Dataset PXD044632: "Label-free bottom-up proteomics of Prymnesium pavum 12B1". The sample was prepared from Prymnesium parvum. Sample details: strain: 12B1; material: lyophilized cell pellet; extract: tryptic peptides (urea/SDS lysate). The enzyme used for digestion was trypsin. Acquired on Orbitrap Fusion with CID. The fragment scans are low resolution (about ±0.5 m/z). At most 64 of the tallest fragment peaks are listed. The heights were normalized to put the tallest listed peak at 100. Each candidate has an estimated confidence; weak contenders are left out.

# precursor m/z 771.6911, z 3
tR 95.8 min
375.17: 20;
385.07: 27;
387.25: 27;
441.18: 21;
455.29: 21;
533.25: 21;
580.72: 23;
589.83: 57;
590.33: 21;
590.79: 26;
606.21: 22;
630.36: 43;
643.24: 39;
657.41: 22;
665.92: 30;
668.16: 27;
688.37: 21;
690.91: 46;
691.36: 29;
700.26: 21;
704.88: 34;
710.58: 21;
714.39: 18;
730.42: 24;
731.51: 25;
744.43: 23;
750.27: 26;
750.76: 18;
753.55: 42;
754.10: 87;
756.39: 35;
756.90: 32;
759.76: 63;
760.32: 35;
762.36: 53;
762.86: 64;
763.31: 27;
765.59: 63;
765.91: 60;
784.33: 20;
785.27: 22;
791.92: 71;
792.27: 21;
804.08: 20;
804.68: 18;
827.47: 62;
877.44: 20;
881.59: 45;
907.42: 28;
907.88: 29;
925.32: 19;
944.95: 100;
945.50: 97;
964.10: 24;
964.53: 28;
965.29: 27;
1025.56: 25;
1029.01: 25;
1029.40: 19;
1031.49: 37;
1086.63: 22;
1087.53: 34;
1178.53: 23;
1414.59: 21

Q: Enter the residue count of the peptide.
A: 20 residues.

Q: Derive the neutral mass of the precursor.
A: 2312.051 Da. Working: subtract the proton mass 1.00728 from the m/z, then multiply by 3.

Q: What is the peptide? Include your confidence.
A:
- QQENC[Carbamidomethyl]AAMAEWLHSNPLVSK: high, 99%

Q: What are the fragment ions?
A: 657.41 is y6, 744.43 is y7, 881.59 is y8, 690.91 is y12(2+), 756.39 is y13(2+), 791.92 is y14(2+), 827.47 is y15(2+), 907.88 is y16(2+), 964.53 is y17(2+), 1029.01 is y18(2+), 784.33 is b7-H2O, 1414.59 is b12-H2O, 1031.49 is b18-H2O(2+), 643.24 is b5-NH3 or y17(3+), 785.27 is b13(2+) or b7-NH3, 765.91 is p-H2O(3+)

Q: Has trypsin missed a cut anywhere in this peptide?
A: No.

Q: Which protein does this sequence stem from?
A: cysteine-S-conjugate beta-lyase (AB1Y20_003963, A0AB34J873), residues 294 to 313.